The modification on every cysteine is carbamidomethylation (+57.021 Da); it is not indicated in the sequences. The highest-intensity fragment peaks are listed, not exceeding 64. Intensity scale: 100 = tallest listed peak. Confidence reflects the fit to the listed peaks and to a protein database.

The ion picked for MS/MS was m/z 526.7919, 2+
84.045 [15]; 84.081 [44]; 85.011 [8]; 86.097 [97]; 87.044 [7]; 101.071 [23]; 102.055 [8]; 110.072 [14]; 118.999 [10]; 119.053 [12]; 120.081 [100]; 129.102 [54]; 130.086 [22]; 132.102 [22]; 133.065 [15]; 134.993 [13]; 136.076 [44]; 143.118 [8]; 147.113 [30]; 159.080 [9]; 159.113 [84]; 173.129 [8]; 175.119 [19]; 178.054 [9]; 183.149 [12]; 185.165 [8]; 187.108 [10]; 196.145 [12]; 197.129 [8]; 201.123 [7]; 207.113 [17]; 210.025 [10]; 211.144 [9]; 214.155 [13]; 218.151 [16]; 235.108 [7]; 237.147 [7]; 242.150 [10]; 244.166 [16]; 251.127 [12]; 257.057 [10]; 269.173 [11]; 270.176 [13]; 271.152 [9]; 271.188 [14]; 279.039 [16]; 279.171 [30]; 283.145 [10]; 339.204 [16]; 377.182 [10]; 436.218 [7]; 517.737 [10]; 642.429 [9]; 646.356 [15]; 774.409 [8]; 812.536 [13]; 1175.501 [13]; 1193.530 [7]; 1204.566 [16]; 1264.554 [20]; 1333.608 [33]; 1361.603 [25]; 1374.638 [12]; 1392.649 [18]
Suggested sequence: SKGYPIQFL, probability 0.60; other, probability 0.40
Neutral mass: 1051.569 Da
Peak labels: 84.045 = imm(Q-NH3), 84.081 = imm(K-NH3), 86.097 = imm(L/I), 101.071 = imm(Q), 120.081 = imm(F), 132.102 = y1, 136.076 = imm(Y), 279.171 = y2, 339.204 = int PIQ, 436.218 = b4, 646.356 = b6, 774.409 = b7

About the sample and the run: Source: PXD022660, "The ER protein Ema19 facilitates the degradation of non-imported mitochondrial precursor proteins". The study's record names Chlamydomonas reinhardtii and Saccharomyces cerevisiae. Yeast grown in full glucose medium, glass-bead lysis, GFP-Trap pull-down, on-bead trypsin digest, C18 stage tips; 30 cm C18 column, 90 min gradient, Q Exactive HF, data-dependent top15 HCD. Experimental condition: material: cell lysate; medium: full medium with 2% glucose; extract: GFP-Trap co-immunoprecipitation, on-bead tryptic digest. Protein digestion was performed with trypsin. The mass spectrometer was Q Exactive HF. Fragment m/z values are singly charged equivalents where a charge could be assigned, and as recorded otherwise.